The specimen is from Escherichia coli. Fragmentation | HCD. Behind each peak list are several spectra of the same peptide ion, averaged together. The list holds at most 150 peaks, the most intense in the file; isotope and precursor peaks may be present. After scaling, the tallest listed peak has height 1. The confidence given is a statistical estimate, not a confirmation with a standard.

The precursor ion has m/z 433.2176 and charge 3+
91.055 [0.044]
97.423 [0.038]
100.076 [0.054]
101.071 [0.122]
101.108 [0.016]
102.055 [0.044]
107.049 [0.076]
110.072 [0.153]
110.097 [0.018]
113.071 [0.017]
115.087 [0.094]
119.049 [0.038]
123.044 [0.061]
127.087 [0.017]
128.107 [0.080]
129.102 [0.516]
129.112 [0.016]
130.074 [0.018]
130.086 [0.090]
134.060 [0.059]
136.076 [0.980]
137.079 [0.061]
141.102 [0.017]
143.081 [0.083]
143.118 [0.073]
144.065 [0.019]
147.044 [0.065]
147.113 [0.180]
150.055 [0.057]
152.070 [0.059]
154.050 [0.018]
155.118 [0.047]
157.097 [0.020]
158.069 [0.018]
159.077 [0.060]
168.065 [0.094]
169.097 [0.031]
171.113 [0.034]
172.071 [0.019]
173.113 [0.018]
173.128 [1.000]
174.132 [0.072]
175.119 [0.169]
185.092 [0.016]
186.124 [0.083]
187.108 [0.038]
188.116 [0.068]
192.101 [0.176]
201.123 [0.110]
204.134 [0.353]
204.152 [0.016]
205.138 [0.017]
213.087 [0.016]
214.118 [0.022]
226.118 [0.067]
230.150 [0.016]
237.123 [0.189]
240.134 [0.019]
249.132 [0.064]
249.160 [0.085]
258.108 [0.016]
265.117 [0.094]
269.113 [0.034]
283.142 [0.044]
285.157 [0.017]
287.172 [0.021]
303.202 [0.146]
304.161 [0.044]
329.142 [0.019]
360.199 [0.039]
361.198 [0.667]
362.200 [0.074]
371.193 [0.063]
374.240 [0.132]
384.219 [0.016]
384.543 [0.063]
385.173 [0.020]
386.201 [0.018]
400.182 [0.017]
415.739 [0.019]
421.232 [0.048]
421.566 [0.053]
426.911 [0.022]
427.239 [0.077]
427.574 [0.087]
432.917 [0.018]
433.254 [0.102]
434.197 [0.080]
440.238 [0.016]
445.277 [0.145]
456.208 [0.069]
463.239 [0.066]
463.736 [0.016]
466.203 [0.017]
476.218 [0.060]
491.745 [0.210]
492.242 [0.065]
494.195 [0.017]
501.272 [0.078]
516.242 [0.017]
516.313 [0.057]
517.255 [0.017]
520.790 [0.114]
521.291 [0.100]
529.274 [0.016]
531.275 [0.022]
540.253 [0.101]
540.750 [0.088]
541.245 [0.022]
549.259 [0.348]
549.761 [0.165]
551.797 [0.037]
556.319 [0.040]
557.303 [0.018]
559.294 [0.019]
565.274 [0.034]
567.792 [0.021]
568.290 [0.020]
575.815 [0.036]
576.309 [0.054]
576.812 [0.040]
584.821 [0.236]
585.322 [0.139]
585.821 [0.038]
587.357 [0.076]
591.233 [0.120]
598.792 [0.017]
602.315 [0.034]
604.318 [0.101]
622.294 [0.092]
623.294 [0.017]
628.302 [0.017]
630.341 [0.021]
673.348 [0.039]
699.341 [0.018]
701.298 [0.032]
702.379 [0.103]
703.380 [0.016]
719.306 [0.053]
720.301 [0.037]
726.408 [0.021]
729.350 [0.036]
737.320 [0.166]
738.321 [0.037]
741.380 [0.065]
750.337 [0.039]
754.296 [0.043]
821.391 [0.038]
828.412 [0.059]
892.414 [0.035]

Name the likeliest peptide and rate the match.
1) YTGNK(+31.99)DAAAAVGK: 0.99

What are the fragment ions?
101.11 is imm K; 129.10 is y1-H2O; 130.09 is y1-NH3; 136.08 is imm Y; 137.08 is imm Y 13C; 147.11 is y1; 186.12 is y2-H2O; 187.11 is y2-NH3; 204.13 is y2; 205.14 is y2 13C; 214.12 is AAA internal; 237.12 is a2; 258.11 is DAA internal; 265.12 is b2; 285.16 is AAAA internal; 303.20 is y3; 329.14 is DAAA internal; 374.24 is y4; 445.28 is y5; 516.31 is y6; 567.79 is y12²⁺; 568.29 is y12²⁺ 13C; 587.36 is y7; 702.38 is y8; 703.38 is y8 13C

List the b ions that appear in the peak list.
b2.